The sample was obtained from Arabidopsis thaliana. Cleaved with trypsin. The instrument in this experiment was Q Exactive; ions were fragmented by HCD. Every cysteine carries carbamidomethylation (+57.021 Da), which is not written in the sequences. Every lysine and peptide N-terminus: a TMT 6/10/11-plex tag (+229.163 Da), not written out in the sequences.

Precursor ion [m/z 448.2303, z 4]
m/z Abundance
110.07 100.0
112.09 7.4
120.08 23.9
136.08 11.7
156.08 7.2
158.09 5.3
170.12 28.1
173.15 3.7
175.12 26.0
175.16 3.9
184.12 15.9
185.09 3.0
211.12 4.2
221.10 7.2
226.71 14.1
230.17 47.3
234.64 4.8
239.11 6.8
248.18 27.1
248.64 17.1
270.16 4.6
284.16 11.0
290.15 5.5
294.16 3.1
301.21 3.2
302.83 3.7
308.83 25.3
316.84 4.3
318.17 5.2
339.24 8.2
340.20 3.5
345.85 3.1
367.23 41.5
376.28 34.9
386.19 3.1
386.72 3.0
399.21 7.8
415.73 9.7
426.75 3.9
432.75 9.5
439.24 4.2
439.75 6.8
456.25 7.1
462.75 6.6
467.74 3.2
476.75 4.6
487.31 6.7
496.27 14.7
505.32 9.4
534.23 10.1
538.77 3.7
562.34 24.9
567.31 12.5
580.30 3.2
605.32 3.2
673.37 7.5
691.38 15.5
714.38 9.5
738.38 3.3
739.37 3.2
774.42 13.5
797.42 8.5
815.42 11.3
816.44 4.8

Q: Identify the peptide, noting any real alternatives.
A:
#1 HEAFTHM(ox)EGEK (very likely, 90%)

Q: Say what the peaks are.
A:
110.07  imm. H
120.08  imm. F
184.12  b1^2+
211.12  int TH-28
221.10  int TH-18
230.17  whole tag
239.11  int TH
248.64  b2^2+
284.16  b3^2+
318.17  b6^3+
339.24  a1
367.23  b1
376.28  y1
386.19  int FTH
399.21  b5-18^2+
467.74  b6-18^2+
476.75  b6^2+
487.31  y2-18
496.27  b2
505.32  y2
538.77  y7^2+
562.34  y3
567.31  b3
673.37  y4-18
691.38  y4
714.38  b4
774.42  y5-64
797.42  b5-18
815.42  b5
816.44  b5 iso1

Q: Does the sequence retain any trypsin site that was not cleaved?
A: No missed cleavages.

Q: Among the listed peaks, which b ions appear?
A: b1, b2, b3, b4, b5 and b6.